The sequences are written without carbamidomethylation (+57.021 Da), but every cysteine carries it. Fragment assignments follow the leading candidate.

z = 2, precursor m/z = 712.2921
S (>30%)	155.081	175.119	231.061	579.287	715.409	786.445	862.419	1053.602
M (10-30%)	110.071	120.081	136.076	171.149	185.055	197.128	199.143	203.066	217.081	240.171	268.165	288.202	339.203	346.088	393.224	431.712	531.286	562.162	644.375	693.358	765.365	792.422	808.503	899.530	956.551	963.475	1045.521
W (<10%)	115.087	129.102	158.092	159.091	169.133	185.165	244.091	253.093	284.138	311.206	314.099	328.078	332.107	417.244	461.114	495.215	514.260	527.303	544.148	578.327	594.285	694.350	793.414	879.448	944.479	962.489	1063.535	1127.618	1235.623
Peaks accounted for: {"y7+": 862.419, "b2+": 231.061, "y1+": 175.119, "y5+": 579.287, "y6+": 765.365, "y3+": 393.224, "b3+": 346.088, "y8+": 963.475, "a2+": 203.066, "imm(F)": 120.081, "y7++": 431.712, "b5+": 562.162, "DDT internal": 332.107, "b4+": 461.114, "b5-H2O+": 544.148, "imm(W)": 159.091, "y1-NH3+": 158.092, "DDT-H2O internal": 314.099, "b3-H2O+": 328.078}
Potential peptides:
1) DDDDTPWGEAFR [99%]
Formula: C61H82N16O24
Monoisotopic mass: 1422.5688 Da
Explained intensity: 37%
Cleavages seen: 8 of 11
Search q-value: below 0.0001
Observed mass: 1422.570 Da
Stretches of unproven order: G8-E9, A10-F11

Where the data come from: Digestion of the proteins employed trypsin. Acquisition details: instrument Q Exactive, fragmentation HCD.